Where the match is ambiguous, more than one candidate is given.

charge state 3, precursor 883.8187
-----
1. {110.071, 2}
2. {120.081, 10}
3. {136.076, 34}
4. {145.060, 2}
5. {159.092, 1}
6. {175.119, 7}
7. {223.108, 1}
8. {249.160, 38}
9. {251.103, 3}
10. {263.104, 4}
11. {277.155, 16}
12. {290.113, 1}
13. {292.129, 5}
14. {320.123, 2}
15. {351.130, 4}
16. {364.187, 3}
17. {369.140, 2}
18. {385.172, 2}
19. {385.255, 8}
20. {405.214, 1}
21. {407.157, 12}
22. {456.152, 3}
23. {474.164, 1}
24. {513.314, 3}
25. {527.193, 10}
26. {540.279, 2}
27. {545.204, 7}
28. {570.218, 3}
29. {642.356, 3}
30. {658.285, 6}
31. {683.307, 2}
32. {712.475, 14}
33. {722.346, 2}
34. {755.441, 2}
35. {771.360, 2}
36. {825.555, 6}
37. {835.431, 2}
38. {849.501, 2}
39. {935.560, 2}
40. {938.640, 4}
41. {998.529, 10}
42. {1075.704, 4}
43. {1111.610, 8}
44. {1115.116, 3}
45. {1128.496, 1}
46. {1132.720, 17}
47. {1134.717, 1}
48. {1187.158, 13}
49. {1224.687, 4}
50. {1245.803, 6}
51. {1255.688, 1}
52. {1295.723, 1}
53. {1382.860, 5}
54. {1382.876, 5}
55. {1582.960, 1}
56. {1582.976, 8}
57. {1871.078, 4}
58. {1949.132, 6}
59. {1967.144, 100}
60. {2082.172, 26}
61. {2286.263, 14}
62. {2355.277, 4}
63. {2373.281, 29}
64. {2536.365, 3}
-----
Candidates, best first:
- LYSGFDPTADSLHIGHLLPILTLR [99%]
Mods: none; Molecular formula: C123H193N31O34; Precursor mass error: +0.6 ppm; Protein: Tyrosine--tRNA ligase 1 (tyrS1, P22326); Protein positions: 34-57; Species: Bacillus subtilis; Observed mass: 2648.434 Da; Residues the ladder does not order: T8-A9, S11-L12, P19-L23
Assigned peaks: y1+ (175.119); y6+ (712.475); y7+ (825.555); y8+ (938.640); y9+ (1075.704); y10+ (1132.720); y11+ (1245.803); y12+ (1382.860); y14+ (1582.976); y15++ (849.501); y17++ (935.560); y18+ (1967.144); y19+ (2082.172); y20++ (1115.116); y21+ (2286.263); y22+ (2373.281); y22++ (1187.158); y23+ (2536.365); b2+ (277.155); b3+ (364.187); b6+ (683.307); y18-H2O+ (1949.132); y22-H2O+ (2355.277); a2+ (249.160); int SG (145.060); int YS-CO (223.108); int YS (251.103); int FD (263.104); int SGF (292.129); int GFD (320.123); int DPTA (385.172); int SGFD (407.157); imm. H (110.071); imm. F (120.081); imm. Y (136.076)

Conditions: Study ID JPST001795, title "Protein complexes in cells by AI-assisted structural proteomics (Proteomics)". The biological source of the sample is Bacillus subtilis subsp. subtilis str. 168. Experimental condition: strain: 168. The protease used was trypsin. These spectra were measured on Q Exactive.